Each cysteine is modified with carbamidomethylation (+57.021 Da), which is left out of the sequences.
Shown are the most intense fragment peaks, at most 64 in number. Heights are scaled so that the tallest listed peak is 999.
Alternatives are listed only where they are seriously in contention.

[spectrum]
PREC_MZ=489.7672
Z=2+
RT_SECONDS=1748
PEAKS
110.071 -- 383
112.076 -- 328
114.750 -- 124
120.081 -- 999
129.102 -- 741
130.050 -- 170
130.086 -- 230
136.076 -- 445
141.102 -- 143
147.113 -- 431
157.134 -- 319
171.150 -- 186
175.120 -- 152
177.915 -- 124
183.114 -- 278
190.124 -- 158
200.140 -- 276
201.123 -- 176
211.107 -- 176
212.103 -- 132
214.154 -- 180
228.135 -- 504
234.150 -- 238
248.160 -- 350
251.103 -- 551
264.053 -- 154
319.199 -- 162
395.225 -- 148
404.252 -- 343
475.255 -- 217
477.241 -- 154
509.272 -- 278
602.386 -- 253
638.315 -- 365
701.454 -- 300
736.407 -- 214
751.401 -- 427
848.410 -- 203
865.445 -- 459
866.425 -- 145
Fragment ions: 147.113 is y1+ | 248.160 is y2+ | 395.225 is y3+ | 509.272 is y4+ | 638.315 is y5+ | 751.401 is y6+ | 865.445 is y7+ | 228.135 is b2+ | 129.102 is y1-H2O+ | 130.086 is y1-NH3+ | 848.410 is y7-NH3+ | 211.107 is b2-NH3+ | 200.140 is a2+ | 120.081 is immonium F
Best match: INIENFTK
Reliability: secure, 99%
Molecular formula: C44H71N11O14; Calculated mass: 977.5182 Da; Precursor error: +1.7 ppm; Explained intensity: 48%; Bond coverage: 7 of 7; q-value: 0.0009; Neutral mass: 977.520 Da; Residues whose order the peaks leave open: none

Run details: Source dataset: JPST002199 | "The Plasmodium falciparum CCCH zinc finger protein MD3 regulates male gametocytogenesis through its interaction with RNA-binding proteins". The digest was prepared with trypsin. These are HCD spectra.